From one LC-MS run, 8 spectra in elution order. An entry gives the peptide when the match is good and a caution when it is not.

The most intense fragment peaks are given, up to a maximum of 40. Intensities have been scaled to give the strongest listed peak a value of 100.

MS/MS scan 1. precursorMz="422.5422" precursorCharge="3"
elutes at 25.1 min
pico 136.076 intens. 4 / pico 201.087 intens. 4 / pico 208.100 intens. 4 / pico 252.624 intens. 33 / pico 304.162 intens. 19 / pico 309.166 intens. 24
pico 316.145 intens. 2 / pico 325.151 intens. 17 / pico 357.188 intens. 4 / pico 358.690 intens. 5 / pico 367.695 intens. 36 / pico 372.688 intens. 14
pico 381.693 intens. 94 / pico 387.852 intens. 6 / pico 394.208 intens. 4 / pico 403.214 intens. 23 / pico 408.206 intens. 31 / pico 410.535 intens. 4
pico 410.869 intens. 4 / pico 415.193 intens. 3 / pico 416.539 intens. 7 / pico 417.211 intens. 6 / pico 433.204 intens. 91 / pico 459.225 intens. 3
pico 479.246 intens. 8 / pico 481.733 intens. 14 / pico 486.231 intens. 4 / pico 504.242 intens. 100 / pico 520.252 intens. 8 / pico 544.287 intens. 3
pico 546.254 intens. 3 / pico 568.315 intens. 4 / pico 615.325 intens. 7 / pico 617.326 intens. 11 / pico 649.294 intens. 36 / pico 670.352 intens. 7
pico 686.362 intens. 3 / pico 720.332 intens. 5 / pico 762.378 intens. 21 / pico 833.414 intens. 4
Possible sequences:
  YRAEELAEER (95%)
PTMs: none
Calculated monoisotopic mass: 1264.6048 Da
Assigned peaks:
y2 304.162
y3 433.204
y4 504.242
y4^2+ 252.624
y5 617.326
y5^2+ 309.166
b4 520.252
b5 649.294
b5^2+ 325.151
b6 762.378
b6^2+ 381.693
b7 833.414
b7^2+ 417.211
b8^2+ 481.733
b9^2+ 546.254
y3-H2O 415.193
y3-H2O^2+ 208.100
y4-H2O 486.231
b5-H2O^2+ 316.145
b6-H2O^2+ 372.688
b7-H2O^2+ 408.206
p-H2O^3+ 416.539
internal AE 201.087
internal RAE 357.188
immonium Y 136.076

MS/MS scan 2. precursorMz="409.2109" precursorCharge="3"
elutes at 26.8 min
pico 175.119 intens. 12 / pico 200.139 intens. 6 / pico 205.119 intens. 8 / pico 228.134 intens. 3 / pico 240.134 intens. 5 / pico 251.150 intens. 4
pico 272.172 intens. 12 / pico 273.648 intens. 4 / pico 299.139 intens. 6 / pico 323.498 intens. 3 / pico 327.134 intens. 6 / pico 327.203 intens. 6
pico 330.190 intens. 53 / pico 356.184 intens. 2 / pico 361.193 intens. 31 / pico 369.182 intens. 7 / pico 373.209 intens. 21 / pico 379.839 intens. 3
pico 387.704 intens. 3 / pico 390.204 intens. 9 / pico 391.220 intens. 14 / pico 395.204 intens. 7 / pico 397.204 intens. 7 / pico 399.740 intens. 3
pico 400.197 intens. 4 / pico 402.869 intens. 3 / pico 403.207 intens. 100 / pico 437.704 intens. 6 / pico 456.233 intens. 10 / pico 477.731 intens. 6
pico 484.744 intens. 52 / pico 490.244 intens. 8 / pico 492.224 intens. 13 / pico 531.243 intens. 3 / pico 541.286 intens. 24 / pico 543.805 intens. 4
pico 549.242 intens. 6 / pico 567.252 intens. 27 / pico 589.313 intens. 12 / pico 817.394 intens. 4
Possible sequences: no reliable match

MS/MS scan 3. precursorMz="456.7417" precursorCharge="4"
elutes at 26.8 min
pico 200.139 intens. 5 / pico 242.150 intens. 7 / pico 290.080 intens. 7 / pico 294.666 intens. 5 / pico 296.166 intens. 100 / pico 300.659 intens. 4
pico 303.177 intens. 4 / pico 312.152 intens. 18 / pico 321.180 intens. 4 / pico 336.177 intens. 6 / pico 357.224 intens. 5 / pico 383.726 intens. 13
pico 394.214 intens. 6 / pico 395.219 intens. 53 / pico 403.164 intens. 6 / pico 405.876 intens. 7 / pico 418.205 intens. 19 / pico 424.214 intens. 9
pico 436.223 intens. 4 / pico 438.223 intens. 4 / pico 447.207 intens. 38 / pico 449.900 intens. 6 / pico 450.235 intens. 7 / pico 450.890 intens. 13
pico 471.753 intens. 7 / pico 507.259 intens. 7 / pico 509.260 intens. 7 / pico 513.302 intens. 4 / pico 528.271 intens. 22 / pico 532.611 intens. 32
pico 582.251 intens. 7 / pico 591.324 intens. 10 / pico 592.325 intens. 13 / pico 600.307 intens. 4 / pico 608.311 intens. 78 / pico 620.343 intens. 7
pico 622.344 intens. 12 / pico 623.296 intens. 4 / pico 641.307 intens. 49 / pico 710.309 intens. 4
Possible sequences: unassigned

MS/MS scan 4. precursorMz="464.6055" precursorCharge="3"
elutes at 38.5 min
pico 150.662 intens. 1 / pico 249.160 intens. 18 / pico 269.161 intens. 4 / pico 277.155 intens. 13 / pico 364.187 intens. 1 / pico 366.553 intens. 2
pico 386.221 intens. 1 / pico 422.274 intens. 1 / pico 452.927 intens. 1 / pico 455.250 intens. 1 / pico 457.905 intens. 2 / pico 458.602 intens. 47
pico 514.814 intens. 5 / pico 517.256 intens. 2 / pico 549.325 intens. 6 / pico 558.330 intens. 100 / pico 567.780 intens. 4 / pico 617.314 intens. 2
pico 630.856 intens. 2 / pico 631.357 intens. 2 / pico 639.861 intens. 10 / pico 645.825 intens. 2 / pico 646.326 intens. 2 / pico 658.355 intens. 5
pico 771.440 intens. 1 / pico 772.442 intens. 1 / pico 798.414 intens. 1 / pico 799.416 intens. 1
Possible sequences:
  LYSGQGSLAVLKR (85%)
PTMs: none
Calculated monoisotopic mass: 1390.7932 Da
Assigned peaks:
y8^2+ 422.274
y10^2+ 514.814
y11^2+ 558.330
y12^2+ 639.861
b2 277.155
b3 364.187
y11-H2O^2+ 549.325
y12-H2O^2+ 630.856
a2 249.160
p-H2O^3+ 458.602
y12-H2O^2+ iso1 631.357

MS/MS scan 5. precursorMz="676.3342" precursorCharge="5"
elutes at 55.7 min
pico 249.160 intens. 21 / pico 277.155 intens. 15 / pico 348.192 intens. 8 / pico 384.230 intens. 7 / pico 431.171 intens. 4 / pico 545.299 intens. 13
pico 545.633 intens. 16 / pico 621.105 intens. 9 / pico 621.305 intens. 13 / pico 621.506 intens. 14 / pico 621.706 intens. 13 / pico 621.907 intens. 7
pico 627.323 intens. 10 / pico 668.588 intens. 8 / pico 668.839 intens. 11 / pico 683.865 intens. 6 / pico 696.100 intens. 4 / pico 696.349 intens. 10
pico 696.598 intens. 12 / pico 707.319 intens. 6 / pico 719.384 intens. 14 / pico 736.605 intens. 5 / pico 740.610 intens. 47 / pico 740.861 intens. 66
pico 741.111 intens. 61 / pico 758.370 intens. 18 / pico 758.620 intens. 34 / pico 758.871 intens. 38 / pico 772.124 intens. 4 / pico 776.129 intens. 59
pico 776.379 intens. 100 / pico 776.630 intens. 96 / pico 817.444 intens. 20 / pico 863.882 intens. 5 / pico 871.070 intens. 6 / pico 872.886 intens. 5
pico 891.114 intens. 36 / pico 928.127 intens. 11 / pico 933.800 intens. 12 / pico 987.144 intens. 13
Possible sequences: not identified

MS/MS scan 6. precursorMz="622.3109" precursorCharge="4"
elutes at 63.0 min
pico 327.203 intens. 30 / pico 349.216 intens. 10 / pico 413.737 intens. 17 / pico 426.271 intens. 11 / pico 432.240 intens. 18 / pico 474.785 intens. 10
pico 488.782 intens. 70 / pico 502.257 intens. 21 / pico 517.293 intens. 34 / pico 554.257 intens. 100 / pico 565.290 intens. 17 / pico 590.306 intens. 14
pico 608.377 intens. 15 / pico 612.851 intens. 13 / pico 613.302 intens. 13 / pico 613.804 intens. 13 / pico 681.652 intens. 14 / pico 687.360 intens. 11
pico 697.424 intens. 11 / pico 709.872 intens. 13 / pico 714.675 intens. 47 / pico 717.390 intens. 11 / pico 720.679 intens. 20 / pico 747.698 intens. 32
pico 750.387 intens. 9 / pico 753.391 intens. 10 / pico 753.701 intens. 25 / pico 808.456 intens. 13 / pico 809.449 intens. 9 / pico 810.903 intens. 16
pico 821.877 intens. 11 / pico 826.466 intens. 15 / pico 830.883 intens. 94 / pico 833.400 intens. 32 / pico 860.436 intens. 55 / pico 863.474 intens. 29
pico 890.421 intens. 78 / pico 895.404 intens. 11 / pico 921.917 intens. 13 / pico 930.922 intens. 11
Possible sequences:
  NLVVTVAEPTFEATQQM[+15.9949]MAHPR (45%)
  NLVVTVAEPTFEATQQMM[+15.9949]AHPR (40%)
Assigned peaks under the best match:
y14^2+ 830.883
y14^3+ 554.257
y15^2+ 895.404
y16^2+ 930.922
y19^3+ 720.679
y20^3+ 753.701
b3 327.203
b4 426.271
b7 697.424
b8 826.466
y14-H2O^2+ 821.877
y16-H2O^2+ 921.917
b6-H2O 608.377
b8-H2O 808.456
Probably co-isolated: GGAGHGSLIILGGNDVSDVK [z=3] - b9 750.387, y8 833.400, b10 863.474, y9 890.421

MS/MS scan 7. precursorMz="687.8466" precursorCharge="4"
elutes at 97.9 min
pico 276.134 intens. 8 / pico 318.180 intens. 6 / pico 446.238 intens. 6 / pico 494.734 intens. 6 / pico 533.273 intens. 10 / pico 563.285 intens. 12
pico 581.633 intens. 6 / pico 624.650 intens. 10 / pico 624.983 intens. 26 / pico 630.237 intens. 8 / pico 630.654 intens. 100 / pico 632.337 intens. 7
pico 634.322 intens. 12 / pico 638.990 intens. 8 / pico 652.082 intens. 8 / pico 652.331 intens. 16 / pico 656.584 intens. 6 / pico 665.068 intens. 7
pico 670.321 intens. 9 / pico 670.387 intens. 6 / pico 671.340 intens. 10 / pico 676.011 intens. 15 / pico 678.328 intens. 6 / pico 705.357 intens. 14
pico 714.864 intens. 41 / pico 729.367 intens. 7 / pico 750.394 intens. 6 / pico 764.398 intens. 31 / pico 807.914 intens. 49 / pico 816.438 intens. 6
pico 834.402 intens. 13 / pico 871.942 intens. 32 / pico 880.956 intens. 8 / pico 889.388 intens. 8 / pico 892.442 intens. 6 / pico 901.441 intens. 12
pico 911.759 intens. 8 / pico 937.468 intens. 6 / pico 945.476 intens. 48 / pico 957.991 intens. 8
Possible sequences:
  MQQEALGMVETK[+42.0106]GLTAAIEAADAMVK (90%)
PTMs: acetylation on K12
Calculated monoisotopic mass: 2747.3544 Da
Assigned peaks:
y5 563.285
y6 634.322
y7 705.357
y8 834.402
y16^2+ 816.438
y17^2+ 880.956
b8 889.388
b17^2+ 901.441
b18^2+ 957.991
b17-H2O^2+ 892.442
Probably co-isolated: GIFQSVSEAIDAAHQAFLR [z=3] - b3 318.180, b4 446.238, b5 533.273, b6 632.337

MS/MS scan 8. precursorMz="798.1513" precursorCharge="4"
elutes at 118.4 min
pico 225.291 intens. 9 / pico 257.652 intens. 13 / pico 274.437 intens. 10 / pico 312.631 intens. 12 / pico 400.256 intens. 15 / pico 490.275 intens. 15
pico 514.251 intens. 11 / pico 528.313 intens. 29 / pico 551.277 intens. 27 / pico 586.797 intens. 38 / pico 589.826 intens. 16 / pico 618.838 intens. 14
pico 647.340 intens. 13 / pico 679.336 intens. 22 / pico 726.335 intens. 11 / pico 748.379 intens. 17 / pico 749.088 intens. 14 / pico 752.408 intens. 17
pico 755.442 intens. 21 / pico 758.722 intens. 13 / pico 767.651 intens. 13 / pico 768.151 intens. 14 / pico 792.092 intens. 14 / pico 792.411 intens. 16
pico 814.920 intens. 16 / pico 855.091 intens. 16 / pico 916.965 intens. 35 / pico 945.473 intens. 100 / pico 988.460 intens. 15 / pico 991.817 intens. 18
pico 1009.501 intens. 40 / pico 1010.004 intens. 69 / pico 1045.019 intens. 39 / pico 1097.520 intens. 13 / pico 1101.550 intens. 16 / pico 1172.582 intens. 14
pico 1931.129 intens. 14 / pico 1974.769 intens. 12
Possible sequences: no peptide assigned

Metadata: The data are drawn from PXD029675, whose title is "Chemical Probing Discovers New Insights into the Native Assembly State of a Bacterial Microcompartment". The sample was sourced from Salmonella enterica subsp. enterica serovar Typhimurium str. LT2. The sample: strain: LT2; treatment: DSSO cross-linker. The digestion used trypsin. Setup: Orbitrap Fusion Lumos, CID.